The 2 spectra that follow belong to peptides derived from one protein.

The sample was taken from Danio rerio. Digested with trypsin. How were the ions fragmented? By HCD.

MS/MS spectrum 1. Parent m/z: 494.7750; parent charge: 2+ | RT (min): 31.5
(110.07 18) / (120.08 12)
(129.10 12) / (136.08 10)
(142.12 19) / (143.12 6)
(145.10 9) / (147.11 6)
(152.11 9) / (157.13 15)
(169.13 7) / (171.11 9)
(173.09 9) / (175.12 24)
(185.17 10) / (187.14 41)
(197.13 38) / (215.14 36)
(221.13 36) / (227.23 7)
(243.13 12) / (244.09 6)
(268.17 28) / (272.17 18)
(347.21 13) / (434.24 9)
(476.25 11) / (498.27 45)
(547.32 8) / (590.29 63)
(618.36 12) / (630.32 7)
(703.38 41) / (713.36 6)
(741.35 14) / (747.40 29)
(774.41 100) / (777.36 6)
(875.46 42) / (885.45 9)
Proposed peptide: LTAINEATR
Chance of being right: 99%
Ion assignments:
* 774.41 = y7
* 590.29 = y5
* 875.46 = y8
* 187.14 = a2
* 703.38 = y6
* 197.13 = b2-H2O
* 215.14 = b2
* 268.17 = b3-H2O
* 175.12 = y1
* 347.21 = y3
* 476.25 = y4
* 173.09 = internal TA
* 145.10 = internal TA-CO
* 244.09 = internal NE

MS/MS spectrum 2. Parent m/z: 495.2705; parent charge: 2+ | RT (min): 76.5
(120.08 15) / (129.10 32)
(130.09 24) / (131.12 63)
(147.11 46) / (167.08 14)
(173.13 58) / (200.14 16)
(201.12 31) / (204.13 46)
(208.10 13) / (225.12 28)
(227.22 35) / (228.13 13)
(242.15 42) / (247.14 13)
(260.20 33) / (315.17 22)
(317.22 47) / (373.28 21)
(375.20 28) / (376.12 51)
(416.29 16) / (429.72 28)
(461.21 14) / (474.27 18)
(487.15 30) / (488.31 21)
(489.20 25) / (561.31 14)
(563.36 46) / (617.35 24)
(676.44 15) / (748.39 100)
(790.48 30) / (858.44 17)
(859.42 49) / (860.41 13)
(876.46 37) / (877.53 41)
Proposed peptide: IQMEDLLK
Chance of being right: 99%
Ion assignments:
* 748.39 = y6
* 376.12 = internal MED
* 859.42 = y7-NH3
* 147.11 = y1
* 242.15 = b2
* 876.46 = y7
* 260.20 = y2
* 129.10 = y1-H2O
* 225.12 = b2-NH3
* 429.72 = y7-H2O^2
* 489.20 = internal MEDL
* 130.09 = y1-NH3
* 617.35 = y5
* 373.28 = y3
* 488.31 = y4
* 858.44 = y7-H2O
Likely co-fragmented peptide: LSNIFVIGK, 2+, precursor 495.80. Ions: b2 201.12, y2 204.13, b3 315.17, y3 317.22, y4 416.29, y5 563.36, y6 676.44, y7 790.48

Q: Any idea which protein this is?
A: Plectin (pleca, A0A8M9P1W1).